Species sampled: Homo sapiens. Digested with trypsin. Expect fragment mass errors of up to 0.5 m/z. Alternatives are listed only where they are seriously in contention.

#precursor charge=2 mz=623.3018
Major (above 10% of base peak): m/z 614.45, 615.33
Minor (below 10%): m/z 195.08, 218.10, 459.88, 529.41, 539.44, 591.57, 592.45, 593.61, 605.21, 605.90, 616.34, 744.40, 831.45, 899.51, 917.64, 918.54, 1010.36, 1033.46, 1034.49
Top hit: [Acetyl]-VADSSKGPDEAK (85%)
Elemental formula: C51H84N14O22
Calculated monoisotopic mass: 1244.5885 Da
Matched intensity: 73%
Backbone bonds with an ion: 3 of 11
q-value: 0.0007
Source protein: Heterogeneous nuclear ribonucleoprotein Q (SYNCRIP, O60506)
Protein's organism: Homo sapiens
Neutral mass: 1244.589 Da
Order not shown by the fragments: V1-A2, D3-D9, A11-K12
Ion assignments: 614.45 (precursor-H2O(2+)); 1033.46 (y10); 1034.49 (y10+i); 218.10 (y2); 899.51 (b9)